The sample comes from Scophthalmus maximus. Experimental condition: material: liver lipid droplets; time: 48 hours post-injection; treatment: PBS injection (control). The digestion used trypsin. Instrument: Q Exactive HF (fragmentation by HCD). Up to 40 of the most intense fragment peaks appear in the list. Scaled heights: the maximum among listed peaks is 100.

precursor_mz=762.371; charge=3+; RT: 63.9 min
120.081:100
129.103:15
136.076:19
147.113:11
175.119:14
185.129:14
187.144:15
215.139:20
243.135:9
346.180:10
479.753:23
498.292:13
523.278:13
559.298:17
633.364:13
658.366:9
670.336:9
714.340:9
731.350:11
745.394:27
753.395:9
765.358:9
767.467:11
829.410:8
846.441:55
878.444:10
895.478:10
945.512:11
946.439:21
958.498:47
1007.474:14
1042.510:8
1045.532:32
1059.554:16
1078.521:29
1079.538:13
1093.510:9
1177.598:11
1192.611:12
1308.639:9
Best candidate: QVM(+15.99)DQITGGFFSPNNPELFK
Match confidence: probable
Modified residues: oxidation on M3 | Explained intensity: 50% | Bond coverage: 7 of 19 | Residues the ladder does not order: Q1-I6, T7-G9, P13-N15, P16-F19
Annotation:
120.081:100 = Imm-F
129.103:15 = y1-H2O
136.076:19 = ?
147.113:11 = y1
175.119:14 = ?
185.129:14 = ?
187.144:15 = internal IT-CO
215.139:20 = internal IT
243.135:9 = internal EL
346.180:10 = ?
479.753:23 = y8^2
498.292:13 = ?
523.278:13 = y9^2
559.298:17 = ?
633.364:13 = y5
658.366:9 = ?
670.336:9 = y11^2
714.340:9 = ?
731.350:11 = b6
745.394:27 = ?
753.395:9 = ?
765.358:9 = ?
767.467:11 = ?
829.410:8 = ?
846.441:55 = ?
878.444:10 = ?
895.478:10 = ?
945.512:11 = ?
946.439:21 = b9
958.498:47 = y8
1007.474:14 = ?
1042.510:8 = ?
1045.532:32 = y9
1059.554:16 = ?
1078.521:29 = ?
1079.538:13 = ?
1093.510:9 = b10
1177.598:11 = ?
1192.611:12 = y10
1308.639:9 = ?